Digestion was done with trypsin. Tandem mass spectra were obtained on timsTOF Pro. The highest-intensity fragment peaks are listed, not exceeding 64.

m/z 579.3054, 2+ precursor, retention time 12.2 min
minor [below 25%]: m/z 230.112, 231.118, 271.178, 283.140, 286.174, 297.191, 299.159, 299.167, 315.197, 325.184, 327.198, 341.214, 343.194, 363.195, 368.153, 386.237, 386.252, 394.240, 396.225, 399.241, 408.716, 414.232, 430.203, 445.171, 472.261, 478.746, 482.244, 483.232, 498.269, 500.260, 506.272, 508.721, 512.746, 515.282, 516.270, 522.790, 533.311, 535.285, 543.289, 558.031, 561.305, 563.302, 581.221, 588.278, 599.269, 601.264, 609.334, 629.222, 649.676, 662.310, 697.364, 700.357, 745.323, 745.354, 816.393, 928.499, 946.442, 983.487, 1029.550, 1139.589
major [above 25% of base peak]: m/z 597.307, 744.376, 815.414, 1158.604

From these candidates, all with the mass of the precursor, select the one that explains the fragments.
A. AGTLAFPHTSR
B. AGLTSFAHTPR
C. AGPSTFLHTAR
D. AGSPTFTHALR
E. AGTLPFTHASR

Chosen: A (AGTLAFPHTSR). Matched b and y ions per candidate: 14 for A, 5 for B, 3 for C, 4 for D and 7 for E.

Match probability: 99%
Peak annotations: 230.112 = b3; 286.174 = TLA internal; 299.159 = y5++; 325.184 = b4-H2O; 343.194 = b4; 363.195 = y3; 386.237 = a5; 396.225 = b5-H2O; 414.232 = b5; 482.244 = y4-H2O; 483.232 = y4-NH3; 500.260 = y4; 506.272 = y9-H2O++; 515.282 = y9++; 535.285 = y10-NH3++; 543.289 = b6-H2O; 561.305 = b6; 597.307 = y5; 744.376 = y6; 815.414 = y7; 928.499 = y8; 983.487 = b10; 1029.550 = y9